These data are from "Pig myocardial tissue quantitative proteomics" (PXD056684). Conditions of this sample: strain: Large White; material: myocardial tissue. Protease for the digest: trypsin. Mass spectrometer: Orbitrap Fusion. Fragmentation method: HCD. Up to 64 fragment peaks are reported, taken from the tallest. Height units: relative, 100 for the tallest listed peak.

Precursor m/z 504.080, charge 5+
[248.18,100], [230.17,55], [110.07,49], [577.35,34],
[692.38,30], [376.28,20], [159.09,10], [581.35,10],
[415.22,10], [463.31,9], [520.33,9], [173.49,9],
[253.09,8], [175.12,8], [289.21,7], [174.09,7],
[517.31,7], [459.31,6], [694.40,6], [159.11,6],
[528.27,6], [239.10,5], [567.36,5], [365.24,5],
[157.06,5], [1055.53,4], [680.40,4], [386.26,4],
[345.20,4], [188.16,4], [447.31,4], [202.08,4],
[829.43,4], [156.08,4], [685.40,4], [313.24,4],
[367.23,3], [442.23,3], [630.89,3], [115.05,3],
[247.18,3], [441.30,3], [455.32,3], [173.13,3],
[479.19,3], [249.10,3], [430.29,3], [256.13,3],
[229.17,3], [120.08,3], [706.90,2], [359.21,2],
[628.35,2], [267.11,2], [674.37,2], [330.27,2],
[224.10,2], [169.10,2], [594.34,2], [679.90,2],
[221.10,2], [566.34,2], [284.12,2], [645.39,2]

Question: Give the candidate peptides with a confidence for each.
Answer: [+229.1629]-NSVSLSWTK[+229.1629]PEHDGGSK[+229.1629]
P(correct): 0.99

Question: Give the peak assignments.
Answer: 230.17 -> tag ion, 110.07 -> H immonium, 577.35 -> y4, 692.38 -> y5, 376.28 -> y1, 159.09 -> W immonium, 415.22 -> y6++, 463.31 -> y2, 520.33 -> y3, 528.27 -> y8++, 1055.53 -> y8, 202.08 -> GGS internal, 829.43 -> y6, 685.40 -> TK[+229.1629]PE internal, 479.19 -> PEHD internal, 706.90 -> y9++, 674.37 -> y5-H2O, 645.39 -> WTK[+229.1629] internal

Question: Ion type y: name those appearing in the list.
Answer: y1, y2, y3, y4, y5, y6, y8 and y9.

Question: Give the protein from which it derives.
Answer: Titin (A0A480SN35), residues 17920 to 17936 (other genes whose proteins hold it: 20).

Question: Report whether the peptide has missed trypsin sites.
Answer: Missed cleavages: none.